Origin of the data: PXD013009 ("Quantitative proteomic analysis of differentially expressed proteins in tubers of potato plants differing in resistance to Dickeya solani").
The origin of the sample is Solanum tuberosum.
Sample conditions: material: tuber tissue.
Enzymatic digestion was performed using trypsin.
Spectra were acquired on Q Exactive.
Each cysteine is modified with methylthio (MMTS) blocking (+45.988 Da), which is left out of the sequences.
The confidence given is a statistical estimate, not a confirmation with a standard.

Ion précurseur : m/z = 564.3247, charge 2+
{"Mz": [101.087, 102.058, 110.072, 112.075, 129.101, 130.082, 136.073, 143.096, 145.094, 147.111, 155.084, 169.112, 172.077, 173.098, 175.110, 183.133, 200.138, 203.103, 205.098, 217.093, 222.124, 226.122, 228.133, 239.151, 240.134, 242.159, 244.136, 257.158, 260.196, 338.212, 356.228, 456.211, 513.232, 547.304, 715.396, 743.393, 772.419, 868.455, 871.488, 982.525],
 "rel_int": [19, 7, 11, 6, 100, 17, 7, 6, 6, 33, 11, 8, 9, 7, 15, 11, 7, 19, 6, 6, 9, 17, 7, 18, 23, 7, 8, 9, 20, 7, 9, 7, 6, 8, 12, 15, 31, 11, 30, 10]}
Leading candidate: KQVGPASAEIK
Estimated probability: 0.99
Modifications: none
Chemical formula: C49H86N14O16
Precursor mass error: +0.2 ppm
Matched intensity: 56%
Cleavages seen: 6 of 10
Order not shown by the fragments: K1-Q2, P5-A6, S7-E9
Assignments: y1-H2O = 129.101, y1 = 147.111, b2-H2O = 239.151, b2-NH3 = 240.134, b2 = 257.158, y2 = 260.196, b3-H2O = 338.212, b3 = 356.228, y5 = 547.304, y7 = 715.396, y8 = 772.419, b9 = 868.455, y9 = 871.488, y10-NH3 = 982.525